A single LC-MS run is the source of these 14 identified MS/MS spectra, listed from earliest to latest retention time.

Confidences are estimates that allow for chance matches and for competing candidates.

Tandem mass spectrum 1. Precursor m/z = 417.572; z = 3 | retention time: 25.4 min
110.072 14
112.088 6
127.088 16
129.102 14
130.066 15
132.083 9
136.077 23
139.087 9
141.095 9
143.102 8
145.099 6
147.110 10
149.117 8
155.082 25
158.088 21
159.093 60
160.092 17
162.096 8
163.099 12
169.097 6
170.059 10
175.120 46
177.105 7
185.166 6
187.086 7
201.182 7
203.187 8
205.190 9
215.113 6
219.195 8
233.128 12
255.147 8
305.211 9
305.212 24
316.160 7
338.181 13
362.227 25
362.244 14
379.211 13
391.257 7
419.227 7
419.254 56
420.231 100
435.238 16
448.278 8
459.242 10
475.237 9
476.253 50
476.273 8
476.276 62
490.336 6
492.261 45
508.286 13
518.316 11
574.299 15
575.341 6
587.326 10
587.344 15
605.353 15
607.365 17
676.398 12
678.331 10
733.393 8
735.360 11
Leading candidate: [iTRAQ8plex]-GGVSAVPGFR
Match confidence: very likely, 90%
Calculated monoisotopic mass: 1249.7086 Da; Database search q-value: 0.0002
Ions assigned:
y_1	175.12
y_3	379.21
y_4	476.25
y_5	575.34
y_7	733.39
b_1	362.23
b_2	419.25
b_3	518.32
b_4	605.35
b_5	676.40
y_4-NH3	459.24
b_4-H2O	587.34
a_2	391.26
a_3	490.34
imm. R-NH3	112.09
whole tag	305.21

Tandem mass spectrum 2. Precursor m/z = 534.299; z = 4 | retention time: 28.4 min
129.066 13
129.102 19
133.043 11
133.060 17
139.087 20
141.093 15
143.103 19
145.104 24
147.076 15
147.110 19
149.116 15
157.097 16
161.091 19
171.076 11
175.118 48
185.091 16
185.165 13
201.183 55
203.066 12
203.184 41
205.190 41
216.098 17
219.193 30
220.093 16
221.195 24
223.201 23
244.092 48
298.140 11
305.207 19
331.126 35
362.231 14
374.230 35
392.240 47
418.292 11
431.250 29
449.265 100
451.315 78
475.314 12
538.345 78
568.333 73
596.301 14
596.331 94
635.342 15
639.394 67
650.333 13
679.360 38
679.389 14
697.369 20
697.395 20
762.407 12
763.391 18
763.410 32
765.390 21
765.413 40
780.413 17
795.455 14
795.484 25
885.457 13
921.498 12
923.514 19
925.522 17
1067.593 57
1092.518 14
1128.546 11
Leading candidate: [iTRAQ8plex]-SGFTTSNQVLGVTSK[iTRAQ8plex]
Match confidence: very likely, 90%
Calculated monoisotopic mass: 2133.1891 Da; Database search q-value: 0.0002
Ions assigned:
y_1	451.32
y_2	538.35
y_3	639.39
y_5	795.48
b_1	392.24
b_2	449.27
b_3	596.33
b_6	885.46
b_2-H2O	431.25
b_4-H2O	679.36
b_5-H2O	780.41
a_3	568.33
prec++	1067.59

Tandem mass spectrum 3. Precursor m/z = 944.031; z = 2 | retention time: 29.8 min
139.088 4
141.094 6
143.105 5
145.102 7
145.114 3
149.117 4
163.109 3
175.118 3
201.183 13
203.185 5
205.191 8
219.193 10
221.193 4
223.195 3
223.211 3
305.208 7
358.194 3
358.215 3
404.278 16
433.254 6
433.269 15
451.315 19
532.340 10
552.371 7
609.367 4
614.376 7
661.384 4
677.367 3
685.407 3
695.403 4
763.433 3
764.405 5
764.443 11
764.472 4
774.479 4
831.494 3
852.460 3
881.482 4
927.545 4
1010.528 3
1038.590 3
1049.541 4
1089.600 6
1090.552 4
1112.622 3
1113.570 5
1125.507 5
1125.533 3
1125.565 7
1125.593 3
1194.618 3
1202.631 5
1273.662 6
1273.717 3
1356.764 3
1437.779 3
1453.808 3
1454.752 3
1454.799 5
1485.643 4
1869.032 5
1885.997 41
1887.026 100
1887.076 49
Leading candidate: [iTRAQ8plex]-QVLEGEEIAYK[iTRAQ8plex]
Match confidence: near certain, 98%
Calculated monoisotopic mass: 1886.0611 Da; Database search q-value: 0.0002
Ions assigned:
y_1	451.32
y_2	614.38
y_3	685.41
y_5	927.55
y_10	1454.80
b_1	433.27
b_2	532.34
b_4	774.48
b_5	831.49
b_9	1273.72
y_6-H2O	1038.59
y_10-NH3	1437.78
prec	1887.08

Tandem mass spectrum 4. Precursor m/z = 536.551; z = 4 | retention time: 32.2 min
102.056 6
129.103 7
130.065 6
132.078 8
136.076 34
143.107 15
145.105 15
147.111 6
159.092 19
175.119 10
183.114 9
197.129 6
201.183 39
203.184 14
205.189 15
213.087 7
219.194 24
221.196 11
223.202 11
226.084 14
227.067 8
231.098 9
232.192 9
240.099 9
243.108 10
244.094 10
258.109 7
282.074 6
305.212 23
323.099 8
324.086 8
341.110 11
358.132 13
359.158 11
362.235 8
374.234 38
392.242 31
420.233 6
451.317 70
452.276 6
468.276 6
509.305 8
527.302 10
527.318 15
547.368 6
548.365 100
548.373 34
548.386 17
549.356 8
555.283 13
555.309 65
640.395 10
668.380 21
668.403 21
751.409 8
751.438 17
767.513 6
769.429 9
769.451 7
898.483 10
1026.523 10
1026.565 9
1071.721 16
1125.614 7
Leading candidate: [iTRAQ8plex]-SYLTEQVNQDLPK[iTRAQ8plex]
Match confidence: near certain, 99%
Calculated monoisotopic mass: 2142.1782 Da; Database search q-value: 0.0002
Ions assigned:
y_1	451.32
y_2	548.37
b_1	392.24
b_2	555.31
b_3	668.40
b_4	769.43
b_5	898.48
b_6	1026.52
b_7	1125.61
b_4-H2O	751.44
a_2	527.32
a_3	640.40
internal TEQ	359.16
imm. E	102.06
imm. Y	136.08
whole tag	305.21

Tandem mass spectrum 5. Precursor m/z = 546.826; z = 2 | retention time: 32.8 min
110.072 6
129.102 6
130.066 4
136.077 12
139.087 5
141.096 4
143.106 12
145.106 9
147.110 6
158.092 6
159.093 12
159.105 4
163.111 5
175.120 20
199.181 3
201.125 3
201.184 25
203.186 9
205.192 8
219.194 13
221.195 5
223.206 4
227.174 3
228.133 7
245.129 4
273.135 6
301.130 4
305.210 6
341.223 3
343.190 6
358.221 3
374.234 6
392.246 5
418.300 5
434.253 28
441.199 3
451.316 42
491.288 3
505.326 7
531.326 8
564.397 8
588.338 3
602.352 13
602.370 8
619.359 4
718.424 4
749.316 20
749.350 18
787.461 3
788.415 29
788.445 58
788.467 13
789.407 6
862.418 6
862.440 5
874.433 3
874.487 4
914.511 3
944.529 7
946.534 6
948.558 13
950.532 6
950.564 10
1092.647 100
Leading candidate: [iTRAQ8plex]-WAGVLSR
Match confidence: very likely, 90%
Calculated monoisotopic mass: 1091.6394 Da; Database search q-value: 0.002
Ions assigned:
y_1	175.12
y_5	531.33
y_6	602.37
b_1	491.29
b_3	619.36
b_4	718.42
y_1-NH3	158.09
y_2-NH3	245.13
prec	1092.65
imm. W	159.09

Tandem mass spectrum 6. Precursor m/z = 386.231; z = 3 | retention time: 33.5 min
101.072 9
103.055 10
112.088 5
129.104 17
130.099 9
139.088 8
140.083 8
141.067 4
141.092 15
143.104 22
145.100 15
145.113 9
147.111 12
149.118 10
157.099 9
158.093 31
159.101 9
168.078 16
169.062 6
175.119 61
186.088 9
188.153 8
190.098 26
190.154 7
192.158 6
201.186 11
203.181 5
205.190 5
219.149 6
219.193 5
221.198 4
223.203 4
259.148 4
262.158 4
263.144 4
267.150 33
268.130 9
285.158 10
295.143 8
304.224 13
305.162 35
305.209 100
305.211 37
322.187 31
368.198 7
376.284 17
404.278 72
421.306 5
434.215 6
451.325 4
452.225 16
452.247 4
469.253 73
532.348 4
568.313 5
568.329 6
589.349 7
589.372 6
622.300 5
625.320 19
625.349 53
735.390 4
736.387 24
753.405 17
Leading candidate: [iTRAQ8plex]-VQGVFFR
Match confidence: near certain, 99%
Calculated monoisotopic mass: 1155.6707 Da; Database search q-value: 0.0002
Ions assigned:
y_1	175.12
y_2	322.19
y_3	469.25
y_4	568.33
y_5	625.35
y_6	753.41
b_1	404.28
b_2	532.35
b_3	589.37
y_1-NH3	158.09
y_2-NH3	305.16
y_3-NH3	452.23
y_6-NH3	736.39
a_1	376.28
internal GV-CO	129.10
internal GV	157.10
internal QG	186.09
internal FF-CO	267.15
internal QGV	285.16
internal FF	295.14
imm. Q	101.07
imm. R-NH3	112.09
whole tag	305.21

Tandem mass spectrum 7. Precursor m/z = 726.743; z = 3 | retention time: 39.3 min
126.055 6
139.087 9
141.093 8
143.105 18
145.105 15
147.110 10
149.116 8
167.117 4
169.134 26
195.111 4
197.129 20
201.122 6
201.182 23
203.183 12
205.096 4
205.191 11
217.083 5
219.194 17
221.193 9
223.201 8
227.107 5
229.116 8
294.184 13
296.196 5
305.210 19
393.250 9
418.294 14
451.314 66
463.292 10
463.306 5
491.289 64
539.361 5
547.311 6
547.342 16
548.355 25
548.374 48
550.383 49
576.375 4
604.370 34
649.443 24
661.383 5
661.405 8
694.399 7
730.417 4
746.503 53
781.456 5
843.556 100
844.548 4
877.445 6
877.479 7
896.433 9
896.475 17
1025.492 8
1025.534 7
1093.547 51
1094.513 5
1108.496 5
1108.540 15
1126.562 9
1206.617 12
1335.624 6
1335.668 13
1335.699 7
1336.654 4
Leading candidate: [iTRAQ8plex]-WIGSETDLEPPVVK[iTRAQ8plex]
Match confidence: near certain, 99%
Calculated monoisotopic mass: 2177.2193 Da; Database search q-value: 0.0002
Ions assigned:
y_1	451.31
y_2	550.38
y_3	649.44
y_4	746.50
y_5	843.56
b_1	491.29
b_2	604.37
b_3	661.41
b_5	877.48
b_7	1093.55
b_8	1206.62
b_9	1335.67
b_4-H2O	730.42
a_1	463.29
a_2	576.38
internal PP-CO	167.12
internal PV-CO	169.13
internal PP	195.11
internal PV	197.13
internal DL-CO	201.12
internal SE	217.08
internal DL	229.12
internal PVV	296.20
internal PPVV	393.25
whole tag	305.21

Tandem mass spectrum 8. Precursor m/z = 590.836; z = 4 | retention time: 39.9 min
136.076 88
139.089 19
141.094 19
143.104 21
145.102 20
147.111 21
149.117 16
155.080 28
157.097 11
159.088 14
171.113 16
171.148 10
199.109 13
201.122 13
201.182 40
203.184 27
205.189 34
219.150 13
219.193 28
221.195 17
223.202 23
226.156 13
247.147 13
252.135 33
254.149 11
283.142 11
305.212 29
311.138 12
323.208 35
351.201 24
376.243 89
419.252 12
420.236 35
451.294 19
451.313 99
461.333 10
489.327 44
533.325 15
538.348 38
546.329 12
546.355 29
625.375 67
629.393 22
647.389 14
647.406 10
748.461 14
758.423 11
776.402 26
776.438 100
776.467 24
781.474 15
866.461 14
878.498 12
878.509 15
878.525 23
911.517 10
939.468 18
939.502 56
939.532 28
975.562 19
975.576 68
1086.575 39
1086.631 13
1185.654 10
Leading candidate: [iTRAQ8plex]-ALGTEYFVVTPPGVSSK[iTRAQ8plex]
Match confidence: near certain, 99%
Calculated monoisotopic mass: 2359.3249 Da; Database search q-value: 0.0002
Ions assigned:
y_1	451.31
y_2	538.35
y_3	625.38
y_5	781.47
y_6	878.53
y_7	975.58
b_1	376.24
b_2	489.33
b_3	546.36
b_4	647.41
b_5	776.44
b_6	939.50
b_7	1086.58
b_8	1185.65
b_4-H2O	629.39
b_5-H2O	758.42
a_2	461.33
a_6	911.52
internal PG	155.08
internal GV	157.10
internal LG	171.11
internal TP	199.11
internal VT	201.12
internal PPG	252.14
internal PGV	254.15
internal YF-CO	283.14
internal YF	311.14
internal PPGV	351.20
imm. Y	136.08
whole tag	305.21

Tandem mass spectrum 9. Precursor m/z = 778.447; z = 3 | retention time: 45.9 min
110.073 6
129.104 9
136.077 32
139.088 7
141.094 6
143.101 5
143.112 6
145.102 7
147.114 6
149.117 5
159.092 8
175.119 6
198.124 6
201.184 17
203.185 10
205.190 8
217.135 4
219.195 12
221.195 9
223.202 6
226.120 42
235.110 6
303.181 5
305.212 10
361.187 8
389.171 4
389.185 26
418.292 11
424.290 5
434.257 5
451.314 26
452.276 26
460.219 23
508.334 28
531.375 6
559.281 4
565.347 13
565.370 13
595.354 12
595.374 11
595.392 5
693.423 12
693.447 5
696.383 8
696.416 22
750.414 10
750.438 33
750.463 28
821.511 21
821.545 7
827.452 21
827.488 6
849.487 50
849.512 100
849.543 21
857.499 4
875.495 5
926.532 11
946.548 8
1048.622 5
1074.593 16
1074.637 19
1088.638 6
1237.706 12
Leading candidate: [iTRAQ8plex]-FLQGVPQYAVVMTSGK[iTRAQ8plex]
Match confidence: very likely, 90%
Calculated monoisotopic mass: 2332.3074 Da; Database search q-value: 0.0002
Ions assigned:
y_1	451.31
y_2	508.33
y_3	595.37
y_4	696.42
y_5	827.45
y_6	926.53
b_1	452.28
b_2	565.37
b_3	693.42
b_4	750.44
b_5	849.51
b_6	946.55
b_7	1074.64
b_8	1237.71
a_1	424.29
a_5	821.51
internal PQYA	460.22
imm. Y	136.08
whole tag	305.21

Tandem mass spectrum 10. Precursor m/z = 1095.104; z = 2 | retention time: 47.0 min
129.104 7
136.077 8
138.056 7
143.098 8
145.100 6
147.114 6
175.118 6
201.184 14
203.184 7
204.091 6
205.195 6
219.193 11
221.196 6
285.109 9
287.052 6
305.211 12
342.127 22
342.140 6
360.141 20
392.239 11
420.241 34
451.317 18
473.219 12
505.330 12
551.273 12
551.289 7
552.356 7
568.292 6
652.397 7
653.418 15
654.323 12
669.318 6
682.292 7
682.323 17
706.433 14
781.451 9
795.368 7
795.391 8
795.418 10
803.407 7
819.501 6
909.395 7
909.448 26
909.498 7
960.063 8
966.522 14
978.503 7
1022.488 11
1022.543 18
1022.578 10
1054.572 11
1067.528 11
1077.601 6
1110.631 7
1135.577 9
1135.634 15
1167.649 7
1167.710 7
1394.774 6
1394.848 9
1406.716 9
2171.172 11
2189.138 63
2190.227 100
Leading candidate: [iTRAQ8plex]-DMMLNIINSSITTK[iTRAQ8plex]
Match confidence: near certain, 99%
Calculated monoisotopic mass: 2188.2057 Da; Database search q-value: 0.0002
Ions assigned:
y_1	451.32
y_2	552.36
y_3	653.42
y_8	1167.71
b_1	420.24
b_2	551.27
b_3	682.32
b_4	795.39
b_5	909.45
b_6	1022.54
b_7	1135.63
b_10-NH3	1406.72
a_1	392.24
a_3	654.32
whole tag	305.21

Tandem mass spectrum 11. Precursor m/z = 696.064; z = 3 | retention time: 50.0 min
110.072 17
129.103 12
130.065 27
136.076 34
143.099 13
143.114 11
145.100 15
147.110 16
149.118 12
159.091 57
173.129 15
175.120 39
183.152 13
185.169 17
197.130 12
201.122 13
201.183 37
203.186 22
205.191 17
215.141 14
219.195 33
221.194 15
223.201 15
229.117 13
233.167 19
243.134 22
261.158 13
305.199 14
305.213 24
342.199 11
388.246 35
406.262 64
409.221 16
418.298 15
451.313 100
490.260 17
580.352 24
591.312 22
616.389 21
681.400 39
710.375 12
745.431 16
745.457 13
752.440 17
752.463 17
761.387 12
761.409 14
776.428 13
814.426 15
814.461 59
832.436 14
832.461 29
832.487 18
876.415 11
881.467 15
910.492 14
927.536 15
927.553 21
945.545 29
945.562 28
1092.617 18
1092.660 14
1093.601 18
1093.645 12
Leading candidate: [iTRAQ8plex]-TPIESLFIEATEK[iTRAQ8plex]
Match confidence: near certain, 99%
Calculated monoisotopic mass: 2085.1819 Da; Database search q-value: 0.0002
Ions assigned:
y_1	451.31
y_2	580.35
y_3	681.40
y_4	752.44
y_5	881.47
b_1	406.26
b_3	616.39
b_4	745.43
b_5	832.46
b_6	945.56
b_7	1092.62
b_5-H2O	814.46
b_6-H2O	927.54

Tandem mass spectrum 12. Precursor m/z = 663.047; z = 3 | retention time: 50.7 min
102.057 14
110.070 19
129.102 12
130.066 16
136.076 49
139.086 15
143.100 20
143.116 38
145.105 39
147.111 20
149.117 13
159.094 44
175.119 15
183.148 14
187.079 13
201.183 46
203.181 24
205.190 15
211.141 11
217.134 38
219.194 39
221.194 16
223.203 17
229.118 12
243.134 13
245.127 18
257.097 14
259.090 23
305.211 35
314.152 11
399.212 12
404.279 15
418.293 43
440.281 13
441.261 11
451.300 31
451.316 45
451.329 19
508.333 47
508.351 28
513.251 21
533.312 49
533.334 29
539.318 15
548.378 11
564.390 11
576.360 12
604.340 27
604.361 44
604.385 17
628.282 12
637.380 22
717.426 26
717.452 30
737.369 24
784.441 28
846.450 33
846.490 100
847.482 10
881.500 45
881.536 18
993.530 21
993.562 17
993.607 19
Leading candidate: [iTRAQ8plex]-IDALEFLPFEGK[iTRAQ8plex]
Match confidence: near certain, 99%
Calculated monoisotopic mass: 1986.1287 Da; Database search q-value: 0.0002
Ions assigned:
y_1	451.32
y_2	508.33
y_3	637.38
y_4	784.44
y_5	881.50
y_5++	441.26
b_1	418.29
b_3	604.36
b_4	717.45
b_5	846.49
b_6	993.56
a_3	576.36
whole tag	305.21

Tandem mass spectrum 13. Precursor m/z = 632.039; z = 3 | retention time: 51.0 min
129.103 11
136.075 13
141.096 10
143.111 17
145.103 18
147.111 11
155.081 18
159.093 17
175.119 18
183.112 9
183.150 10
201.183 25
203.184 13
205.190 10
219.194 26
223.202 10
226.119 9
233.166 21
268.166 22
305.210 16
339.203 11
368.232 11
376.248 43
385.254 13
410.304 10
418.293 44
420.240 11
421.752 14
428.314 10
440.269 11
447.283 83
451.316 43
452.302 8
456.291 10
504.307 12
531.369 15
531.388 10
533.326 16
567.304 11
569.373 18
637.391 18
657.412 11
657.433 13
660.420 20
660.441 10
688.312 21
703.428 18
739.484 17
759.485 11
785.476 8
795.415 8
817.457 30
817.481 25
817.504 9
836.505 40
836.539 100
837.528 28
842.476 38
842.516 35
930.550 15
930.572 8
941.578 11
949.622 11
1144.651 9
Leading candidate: [iTRAQ8plex]-LDGLNLVDIWK[iTRAQ8plex]
Match confidence: very likely, 90%
Calculated monoisotopic mass: 1893.1185 Da; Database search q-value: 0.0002
Ions assigned:
y_1	451.32
y_2	637.39
b_1	418.29
b_2	533.33
b_4	703.43
b_5	817.48
b_6	930.55
b_8	1144.65
imm. W	159.09
whole tag	305.21

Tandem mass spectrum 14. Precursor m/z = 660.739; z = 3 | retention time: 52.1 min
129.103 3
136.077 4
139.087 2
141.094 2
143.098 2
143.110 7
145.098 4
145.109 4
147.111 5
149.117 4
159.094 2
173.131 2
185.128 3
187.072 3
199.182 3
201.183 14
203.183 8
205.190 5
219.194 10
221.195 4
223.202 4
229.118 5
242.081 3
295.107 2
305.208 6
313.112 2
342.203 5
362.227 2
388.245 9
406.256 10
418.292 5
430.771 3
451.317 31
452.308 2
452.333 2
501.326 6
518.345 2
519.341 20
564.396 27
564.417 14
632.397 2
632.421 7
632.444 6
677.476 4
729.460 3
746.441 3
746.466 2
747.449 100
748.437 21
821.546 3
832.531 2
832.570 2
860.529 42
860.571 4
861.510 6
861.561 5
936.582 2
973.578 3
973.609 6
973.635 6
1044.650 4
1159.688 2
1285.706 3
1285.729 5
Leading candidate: [iTRAQ8plex]-TLLDILADGSILK[iTRAQ8plex]
Match confidence: near certain, 99%
Calculated monoisotopic mass: 1979.2128 Da; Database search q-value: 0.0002
Ions assigned:
y_1	451.32
y_2	564.40
y_3	677.48
y_5	821.55
b_1	406.26
b_2	519.34
b_3	632.42
b_4	747.45
b_5	860.53
b_6	973.64
b_7	1044.65
b_8	1159.69
b_2-H2O	501.33
b_10-H2O	1285.73
internal LA	185.13
internal AD	187.07
internal LD	229.12
whole tag	305.21

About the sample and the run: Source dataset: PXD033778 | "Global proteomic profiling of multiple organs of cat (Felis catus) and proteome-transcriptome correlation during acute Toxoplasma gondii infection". The sample under study is from Felis catus. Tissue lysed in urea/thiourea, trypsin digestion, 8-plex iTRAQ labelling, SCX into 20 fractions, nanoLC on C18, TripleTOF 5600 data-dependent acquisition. Recorded for this sample: time: 7 days post-infection. Cleaved with trypsin. Instrument: TripleTOF 5600.